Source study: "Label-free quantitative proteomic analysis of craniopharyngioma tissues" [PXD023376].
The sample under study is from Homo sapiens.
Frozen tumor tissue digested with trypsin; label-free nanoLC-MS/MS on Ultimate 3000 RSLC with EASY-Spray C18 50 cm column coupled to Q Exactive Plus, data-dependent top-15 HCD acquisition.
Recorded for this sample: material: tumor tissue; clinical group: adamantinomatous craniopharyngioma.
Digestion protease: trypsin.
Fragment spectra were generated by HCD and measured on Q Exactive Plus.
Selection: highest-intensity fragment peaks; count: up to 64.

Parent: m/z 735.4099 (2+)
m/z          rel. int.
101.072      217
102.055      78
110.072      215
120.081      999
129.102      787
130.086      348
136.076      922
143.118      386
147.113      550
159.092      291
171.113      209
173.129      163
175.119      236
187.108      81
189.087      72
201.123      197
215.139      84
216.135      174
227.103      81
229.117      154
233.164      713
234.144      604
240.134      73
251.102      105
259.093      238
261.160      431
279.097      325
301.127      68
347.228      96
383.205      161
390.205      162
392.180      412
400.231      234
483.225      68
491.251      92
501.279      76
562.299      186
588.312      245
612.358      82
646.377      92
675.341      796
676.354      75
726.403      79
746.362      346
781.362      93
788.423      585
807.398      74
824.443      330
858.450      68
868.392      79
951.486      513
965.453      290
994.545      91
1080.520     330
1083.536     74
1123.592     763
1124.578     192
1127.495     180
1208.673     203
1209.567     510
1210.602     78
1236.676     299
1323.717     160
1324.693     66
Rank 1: LGWVRPDLGELSK
Posterior probability: 0.99
Mods: none | Formula: C67H108N18O19 | Mass error: +1.0 ppm | Explained intensity: 35% | Bonds covered: 7 of 12 | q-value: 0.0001 | From protein: NADH dehydrogenase [ubiquinone] 1 alpha subcomplex subunit 8 (NDUFA8, P51970) | Protein positions: 115-127 | Species: Homo sapiens | Measured neutral mass: 1468.805 Da | Stretches of unproven order: L1-G2, W3-R5, P6-D7, L8-G9
Matched peaks:
imm(E)	102.06
y1-H2O	129.10
y1-NH3	130.09
a2	143.12
y1	147.11
imm(W)	159.09
b2	171.11
y2-H2O	216.14
y2	234.14
y3	347.23
b10(2+)	562.30
b5	612.36
y6	646.38
parent-H2O(2+)	726.40
b7	824.44
y8	858.45
b9	994.55
b10	1123.59
a11	1208.67
b11	1236.68
b12	1323.72
Likely co-fragmented peptide: FLEEYLSSTPQR, charge 2, m/z 735.37; its peaks: y1 175.12, b2 261.16, b3 390.21, y3 400.23, y4 501.28, y5 588.31, y6 675.34, y7 788.42, y8 951.49, y10 1209.57